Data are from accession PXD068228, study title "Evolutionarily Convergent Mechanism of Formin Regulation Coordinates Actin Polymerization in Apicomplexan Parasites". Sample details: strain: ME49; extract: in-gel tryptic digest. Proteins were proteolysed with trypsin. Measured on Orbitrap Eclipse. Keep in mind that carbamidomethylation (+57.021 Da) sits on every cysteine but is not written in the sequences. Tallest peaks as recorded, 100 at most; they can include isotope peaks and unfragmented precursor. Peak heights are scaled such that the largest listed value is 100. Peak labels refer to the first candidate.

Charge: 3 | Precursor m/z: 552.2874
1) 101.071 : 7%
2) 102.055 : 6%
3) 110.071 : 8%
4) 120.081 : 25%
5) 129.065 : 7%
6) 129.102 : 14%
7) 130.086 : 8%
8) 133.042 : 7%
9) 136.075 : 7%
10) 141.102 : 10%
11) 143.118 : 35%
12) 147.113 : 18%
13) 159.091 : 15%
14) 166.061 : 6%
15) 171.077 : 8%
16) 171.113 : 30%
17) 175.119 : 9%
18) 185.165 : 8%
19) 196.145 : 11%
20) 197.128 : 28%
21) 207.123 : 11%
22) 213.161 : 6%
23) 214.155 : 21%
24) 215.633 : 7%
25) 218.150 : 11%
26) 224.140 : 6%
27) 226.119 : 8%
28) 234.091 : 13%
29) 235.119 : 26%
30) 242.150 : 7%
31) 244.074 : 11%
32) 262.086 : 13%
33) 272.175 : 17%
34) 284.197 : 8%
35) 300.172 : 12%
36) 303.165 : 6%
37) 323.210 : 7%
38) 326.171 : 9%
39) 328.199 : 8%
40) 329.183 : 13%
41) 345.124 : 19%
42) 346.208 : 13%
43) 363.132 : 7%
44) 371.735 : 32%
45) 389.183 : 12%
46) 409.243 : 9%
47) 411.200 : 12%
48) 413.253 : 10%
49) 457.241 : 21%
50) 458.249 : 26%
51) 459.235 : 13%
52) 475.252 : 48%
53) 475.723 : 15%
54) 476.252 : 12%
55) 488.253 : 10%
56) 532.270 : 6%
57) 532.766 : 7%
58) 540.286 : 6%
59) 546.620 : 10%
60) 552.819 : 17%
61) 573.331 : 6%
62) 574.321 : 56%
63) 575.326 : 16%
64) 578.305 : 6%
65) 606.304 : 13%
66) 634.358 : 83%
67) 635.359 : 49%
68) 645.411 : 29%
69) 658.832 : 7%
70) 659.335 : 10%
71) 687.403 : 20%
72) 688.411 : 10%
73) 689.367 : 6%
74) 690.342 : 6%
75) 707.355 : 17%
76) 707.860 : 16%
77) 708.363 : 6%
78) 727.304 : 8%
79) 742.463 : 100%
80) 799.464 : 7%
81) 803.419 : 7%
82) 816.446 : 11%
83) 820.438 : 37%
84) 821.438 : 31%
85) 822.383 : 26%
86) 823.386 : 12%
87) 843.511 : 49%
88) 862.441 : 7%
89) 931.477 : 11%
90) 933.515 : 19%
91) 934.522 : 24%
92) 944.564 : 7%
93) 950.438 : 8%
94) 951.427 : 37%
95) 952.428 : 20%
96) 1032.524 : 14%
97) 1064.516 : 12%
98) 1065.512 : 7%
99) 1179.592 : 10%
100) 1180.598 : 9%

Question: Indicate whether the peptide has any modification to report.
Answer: No, none to report.

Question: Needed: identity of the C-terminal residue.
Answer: Lysine (K)

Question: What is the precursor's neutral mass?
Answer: The expression (m/z − 1.00728) × 3 evaluates to 1653.840 Da.

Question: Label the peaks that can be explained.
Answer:
147.113,y1
218.150,y2
346.208,y3
475.252,y4
574.321,y5
687.403,y6
816.446,y7
931.477,y8
1032.524,y9
1179.592,y10
658.832,y11^2
707.355,y12^2
242.150,b2
129.102,y1-H2O
130.086,y1-NH3
328.199,y3-H2O
329.183,y3-NH3
457.241,y4-H2O
224.140,b2-H2O
458.249,b4-H2O
459.235,b4-NH3
606.304,b5-NH3
303.165,b5-H2O^2
822.383,b7-NH3
411.200,b7-H2O^2
950.438,b8-H2O
951.427,b8-NH3
475.723,b8-H2O^2
1064.516,b9-NH3
532.270,b9-H2O^2
101.071,a1
214.155,a2
727.304,int. PHFTDE
102.055,E immonium
110.071,H immonium
120.081,F immonium
476.252,y4+i
575.326,y5+i
659.335,y11^2+i
688.411,y6+i
707.860,y12^2+i
708.363,y12^2+2i
823.386,b7-NH3+i
952.428,b8-NH3+i
1065.512,b9-NH3+i
1180.598,y10+i

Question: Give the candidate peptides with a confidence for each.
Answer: QLPHFTDELVEQAK (secure)
Probably mixed in: CTTPPFLLR, charge 2, m/z 552.80; its peaks: y1 175.119, b2 262.086, b3 363.132, y5 645.411, y6 742.463, y7 843.511, y8 944.564